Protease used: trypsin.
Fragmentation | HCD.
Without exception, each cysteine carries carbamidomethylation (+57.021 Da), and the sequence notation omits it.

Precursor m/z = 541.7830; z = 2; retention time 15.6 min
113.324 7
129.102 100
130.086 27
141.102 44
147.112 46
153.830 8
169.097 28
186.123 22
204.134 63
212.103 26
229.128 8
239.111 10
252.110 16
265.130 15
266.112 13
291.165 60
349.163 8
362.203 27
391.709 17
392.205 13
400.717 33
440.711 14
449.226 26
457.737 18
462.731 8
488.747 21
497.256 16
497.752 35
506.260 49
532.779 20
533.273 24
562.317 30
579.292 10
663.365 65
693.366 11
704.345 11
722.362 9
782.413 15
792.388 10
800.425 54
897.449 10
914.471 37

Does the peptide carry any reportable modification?
No.

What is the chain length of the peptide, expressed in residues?
It has 11 residues.

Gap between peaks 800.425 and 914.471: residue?
gap=114.046; residue=asparagine (N); residue mass=114.043

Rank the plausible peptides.
APNHTSLASGK
Confidence in the match: very high, 99%

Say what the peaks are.
129.102: y1-H2O, 130.086: y1-NH3, 141.102: a2, 147.112: y1, 169.097: b2, 186.123: y2-H2O, 204.134: y2, 212.103: internal PN, 239.111: internal HT, 252.110: internal NH, 265.130: b3-H2O, 266.112: b3-NH3, 291.165: y3, 349.163: internal PNH, 362.203: y4, 391.709: y8-H2O^2+, 392.205: y8-NH3^2+, 400.717: y8^2+, 449.226: y9-NH3^2+, 457.737: y9^2+, 497.256: y10-H2O^2+, 497.752: y10-NH3^2+, 506.260: y10^2+, 532.779: p-H2O^2+, 533.273: p-NH3^2+, 562.317: y6, 663.365: y7, 782.413: y8-H2O, 792.388: b8, 800.425: y8, 897.449: y9-NH3, 914.471: y9